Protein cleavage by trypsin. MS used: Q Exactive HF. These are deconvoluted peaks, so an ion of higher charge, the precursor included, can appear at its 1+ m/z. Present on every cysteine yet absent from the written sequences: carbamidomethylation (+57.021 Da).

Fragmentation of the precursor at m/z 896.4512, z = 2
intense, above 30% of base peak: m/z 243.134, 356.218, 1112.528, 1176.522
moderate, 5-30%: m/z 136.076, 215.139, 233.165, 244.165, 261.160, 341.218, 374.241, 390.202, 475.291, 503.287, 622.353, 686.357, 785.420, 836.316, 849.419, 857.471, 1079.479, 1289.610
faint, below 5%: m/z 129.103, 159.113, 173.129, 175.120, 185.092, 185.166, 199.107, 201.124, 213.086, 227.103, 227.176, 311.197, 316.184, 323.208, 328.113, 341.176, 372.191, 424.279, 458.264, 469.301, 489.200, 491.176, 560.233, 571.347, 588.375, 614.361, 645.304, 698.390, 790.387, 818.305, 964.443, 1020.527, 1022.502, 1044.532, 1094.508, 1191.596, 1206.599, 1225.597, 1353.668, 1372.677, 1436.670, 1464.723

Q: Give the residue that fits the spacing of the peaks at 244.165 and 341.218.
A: The residue matching the gap of 97.053 is proline (P), residue mass 97.053.

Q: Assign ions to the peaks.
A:
1176.522  y10
243.134  b2
1112.528  y10-CH4SO
356.218  b3
341.218  y3
503.287  b4
261.160  int LF
390.202  int ELF
686.357  y6
849.419  y7
1289.610  y11
475.291  a4
215.139  a2
233.165  int LF-CO
374.241  int LFL
136.076  imm. Y
244.165  y2
622.353  y6-CH4SO
785.420  y7-CH4SO
1079.479  y9
964.443  y8
372.191  int ELF-H2O
1436.670  y12
1372.677  y12-CH4SO
328.113  int PDD
323.208  y3-H2O
199.107  int TP
213.086  int PD
645.304  y11 2+
185.092  int PD-CO
129.103  y1-H2O
491.176  int PDDY

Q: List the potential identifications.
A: {"LELFLPDDYPM[Oxidation]TPPK": "confident"}

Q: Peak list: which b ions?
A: b2, b3 and b4.

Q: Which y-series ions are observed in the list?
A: y2, y3, y6, y7, y8, y9, y10, y11 and y12.

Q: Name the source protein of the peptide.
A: E2 ubiquitin-conjugating enzyme (SMACR_05013, A0A8S9A2P7), residues 53 to 67.

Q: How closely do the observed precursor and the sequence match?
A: Theory gives m/z 896.4473; the error is then +4.3 ppm.